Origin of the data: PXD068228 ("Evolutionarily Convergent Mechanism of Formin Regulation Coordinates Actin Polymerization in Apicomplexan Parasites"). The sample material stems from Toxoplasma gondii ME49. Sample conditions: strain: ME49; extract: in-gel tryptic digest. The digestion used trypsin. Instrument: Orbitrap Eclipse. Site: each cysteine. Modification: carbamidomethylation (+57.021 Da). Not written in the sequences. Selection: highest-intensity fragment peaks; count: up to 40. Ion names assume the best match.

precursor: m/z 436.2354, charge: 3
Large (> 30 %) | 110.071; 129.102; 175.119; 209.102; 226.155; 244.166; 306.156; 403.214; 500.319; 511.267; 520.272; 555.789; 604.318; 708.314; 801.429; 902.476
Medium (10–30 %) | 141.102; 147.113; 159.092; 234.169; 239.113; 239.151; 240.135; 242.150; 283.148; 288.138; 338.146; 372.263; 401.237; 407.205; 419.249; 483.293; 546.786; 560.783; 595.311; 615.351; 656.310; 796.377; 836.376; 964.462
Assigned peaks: y1 = 147.11; y2 = 244.17; y3 = 372.26; y4 = 500.32; y5 = 615.35; y6 = 801.43; y7 = 902.48; y8++ = 520.27; y9++ = 555.79; y10++ = 604.32; y10+++ = 403.21; y1-H2O = 129.10; y2-H2O = 226.16; y4-NH3 = 483.29; y4-NH3++ = 242.15; y8-H2O++ = 511.27; y9-H2O++ = 546.79; y10-H2O++ = 595.31; AH internal = 209.10; HT internal = 239.11; PAH internal = 306.16; PAHT internal = 407.21; PAHTWD internal = 708.31; immonium H = 110.07; immonium W = 159.09
Interpretation: VPAHTWDQKPK
Confidence in the match: very strong
Other candidates: nothing close
Mods: none
Molecular formula: C60H91N17O16
Share of listed intensity explained: 75%
Bond coverage: 10 of 10
Protein match: Trypsin domain-containing protein (TGME49_262920, S8F4S0)
Location: 826-836
Species: Toxoplasma gondii
Neutral mass: 1305.684 Da
Order not fixed by the main ion series: none